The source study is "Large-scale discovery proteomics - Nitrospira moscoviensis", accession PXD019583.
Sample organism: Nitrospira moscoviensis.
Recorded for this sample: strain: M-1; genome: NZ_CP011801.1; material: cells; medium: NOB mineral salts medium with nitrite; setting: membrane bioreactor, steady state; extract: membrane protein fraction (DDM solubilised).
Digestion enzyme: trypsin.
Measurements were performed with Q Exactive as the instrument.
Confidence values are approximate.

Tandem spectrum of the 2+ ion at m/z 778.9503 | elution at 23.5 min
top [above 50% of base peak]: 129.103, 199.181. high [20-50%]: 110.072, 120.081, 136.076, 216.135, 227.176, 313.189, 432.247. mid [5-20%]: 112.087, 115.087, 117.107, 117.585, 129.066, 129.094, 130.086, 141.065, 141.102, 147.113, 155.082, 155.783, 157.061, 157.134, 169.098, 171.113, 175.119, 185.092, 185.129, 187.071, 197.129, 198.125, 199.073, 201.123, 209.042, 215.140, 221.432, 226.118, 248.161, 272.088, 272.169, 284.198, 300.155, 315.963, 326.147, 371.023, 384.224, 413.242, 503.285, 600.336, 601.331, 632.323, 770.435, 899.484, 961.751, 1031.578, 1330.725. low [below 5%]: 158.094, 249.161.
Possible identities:
  LIGEISKALEAPSKT, 0.99
Error: +2.5 ppm
Share of listed intensity explained: 33%
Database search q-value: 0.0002
Protein: Lipoprotein (NITMOv2_3711, A0A0K2GGL1)
Location: 238-252
Order not fixed by the main ion series: S6-L9, P12-S13, K14-T15
Annotated peaks: 199.18 a2+, 227.18 b2+, 248.16 y2+, 284.20 b3+, 300.16 int IGE, 313.19 int PSK, 384.22 int APSK, 413.24 b4+, 432.25 y4+, 503.29 y5+, 632.32 y6+, 770.44 precursor-NH3++, 1031.58 y10+, 1330.73 y13+